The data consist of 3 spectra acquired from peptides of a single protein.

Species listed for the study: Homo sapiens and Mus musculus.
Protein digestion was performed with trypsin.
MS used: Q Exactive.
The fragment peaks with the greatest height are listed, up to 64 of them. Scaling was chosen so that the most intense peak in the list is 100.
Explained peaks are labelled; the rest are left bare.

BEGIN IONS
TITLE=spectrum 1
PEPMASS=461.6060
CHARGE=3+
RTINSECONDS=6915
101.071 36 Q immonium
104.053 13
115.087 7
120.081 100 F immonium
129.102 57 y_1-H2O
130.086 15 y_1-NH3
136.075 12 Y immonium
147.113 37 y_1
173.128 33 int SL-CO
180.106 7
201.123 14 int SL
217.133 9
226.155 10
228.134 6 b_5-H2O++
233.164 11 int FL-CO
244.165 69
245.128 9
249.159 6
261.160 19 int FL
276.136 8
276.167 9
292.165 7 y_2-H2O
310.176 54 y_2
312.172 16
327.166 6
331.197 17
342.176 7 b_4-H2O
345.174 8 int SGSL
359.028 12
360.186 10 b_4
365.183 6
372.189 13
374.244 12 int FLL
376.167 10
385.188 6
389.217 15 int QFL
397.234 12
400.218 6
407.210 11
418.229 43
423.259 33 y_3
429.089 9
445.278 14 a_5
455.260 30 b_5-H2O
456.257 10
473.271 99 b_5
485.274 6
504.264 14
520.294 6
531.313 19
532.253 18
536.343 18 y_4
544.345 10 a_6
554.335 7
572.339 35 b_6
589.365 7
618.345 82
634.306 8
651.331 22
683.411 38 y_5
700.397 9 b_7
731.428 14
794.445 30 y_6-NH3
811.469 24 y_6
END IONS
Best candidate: KSGSLVQFLLYK (prob. 0.99)
Probable co-eluting peptide: FKMPFLSISSPK (3+), giving 244.17 y_2 | 276.17 b_2 | 331.20 y_3 | 407.21 b_3 | 418.23 y_4 | 504.26 b_4 | 531.31 y_5 | 618.35 y_6 | 651.33 b_5 | 731.43 y_7

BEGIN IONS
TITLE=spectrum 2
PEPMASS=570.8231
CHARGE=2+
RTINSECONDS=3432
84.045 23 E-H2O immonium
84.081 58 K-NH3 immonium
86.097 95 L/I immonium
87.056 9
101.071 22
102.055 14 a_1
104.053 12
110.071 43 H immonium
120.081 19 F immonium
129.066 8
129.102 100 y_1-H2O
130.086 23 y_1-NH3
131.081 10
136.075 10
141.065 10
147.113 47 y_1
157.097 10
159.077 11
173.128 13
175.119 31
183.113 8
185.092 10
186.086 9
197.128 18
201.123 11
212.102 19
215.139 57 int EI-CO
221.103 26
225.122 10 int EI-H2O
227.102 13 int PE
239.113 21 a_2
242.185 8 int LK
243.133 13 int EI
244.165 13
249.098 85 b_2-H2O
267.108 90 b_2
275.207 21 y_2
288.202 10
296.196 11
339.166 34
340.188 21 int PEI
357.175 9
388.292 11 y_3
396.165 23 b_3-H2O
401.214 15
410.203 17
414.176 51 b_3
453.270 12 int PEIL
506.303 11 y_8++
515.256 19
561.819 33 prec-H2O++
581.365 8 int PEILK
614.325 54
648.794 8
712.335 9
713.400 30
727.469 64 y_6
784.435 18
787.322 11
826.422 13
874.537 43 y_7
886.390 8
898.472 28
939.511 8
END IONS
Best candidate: EHFPEILKK (prob. 0.99)

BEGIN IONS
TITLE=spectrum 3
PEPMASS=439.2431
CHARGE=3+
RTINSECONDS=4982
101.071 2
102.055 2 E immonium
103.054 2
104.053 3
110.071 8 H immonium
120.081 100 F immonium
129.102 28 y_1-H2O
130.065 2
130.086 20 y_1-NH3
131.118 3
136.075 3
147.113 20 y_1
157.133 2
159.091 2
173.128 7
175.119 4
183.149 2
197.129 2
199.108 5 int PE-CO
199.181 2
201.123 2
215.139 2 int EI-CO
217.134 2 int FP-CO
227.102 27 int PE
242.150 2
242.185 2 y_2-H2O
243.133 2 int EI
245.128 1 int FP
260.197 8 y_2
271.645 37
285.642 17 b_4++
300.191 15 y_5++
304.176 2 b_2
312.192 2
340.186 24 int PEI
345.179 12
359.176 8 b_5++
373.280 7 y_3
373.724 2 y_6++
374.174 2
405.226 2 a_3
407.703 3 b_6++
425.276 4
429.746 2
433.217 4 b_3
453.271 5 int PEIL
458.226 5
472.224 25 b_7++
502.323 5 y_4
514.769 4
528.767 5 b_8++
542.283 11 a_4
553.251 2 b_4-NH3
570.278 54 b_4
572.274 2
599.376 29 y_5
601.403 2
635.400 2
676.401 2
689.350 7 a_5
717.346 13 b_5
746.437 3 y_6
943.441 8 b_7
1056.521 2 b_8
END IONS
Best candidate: FREHFPEILK (prob. 0.99)

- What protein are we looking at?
  Melanoma-associated antigen B2 (MAGEB2, O15479, Homo sapiens).

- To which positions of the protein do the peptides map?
  KSGSLVQFLLYK (114-125), FREHFPEILK (145-154), EHFPEILKK (147-155).

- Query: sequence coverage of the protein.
  They cover 23 of 319 residues (7%).